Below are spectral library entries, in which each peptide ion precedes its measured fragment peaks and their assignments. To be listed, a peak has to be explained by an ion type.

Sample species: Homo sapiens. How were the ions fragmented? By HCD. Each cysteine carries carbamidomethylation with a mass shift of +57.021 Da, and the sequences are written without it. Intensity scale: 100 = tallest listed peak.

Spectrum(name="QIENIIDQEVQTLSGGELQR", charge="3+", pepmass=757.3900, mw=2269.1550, mz_array=[173.1281, 175.1186, 187.1440, 197.1283, 201.1233, 212.1035, 214.1551, 215.1393, 228.1348, 229.1180, 230.1137, 242.1497, 243.1320, 244.0928, 357.1751, 373.1339, 416.2601, 468.2076, 485.2358, 486.2216, 581.2934, 598.3183, 602.3276, 659.3459, 694.3774, 711.4005, 746.3785, 826.4296, 859.4634, 954.4863, 960.5080, 1066.5001, 1070.5509, 1083.5278, 1088.5682], intensity_array=[20, 33, 12, 17, 24, 11, 14, 17, 15, 11, 8, 15, 15, 23, 12, 11, 9, 14, 8, 9, 22, 19, 12, 57, 8, 11, 100, 9, 31, 11, 40, 11, 14, 18, 33], label=["int LS-CO", "y1", "int TL-CO", "int TL-H2O", "int LS", "int QT-H2O", "a2", "int TL", "int NI", "int ID", "int QT", "b2", "int IE", "int EN", "int IEN", "int DQE", "y3", "b4-NH3", "b4", "int IDQE", "b5-NH3", "b5", "y5", "y6", "b6-NH3", "b6", "y7", "b7", "y8", "b8", "y9", "b9-NH3", "y10-H2O", "b9", "y10"])
Confidence in the match: 99%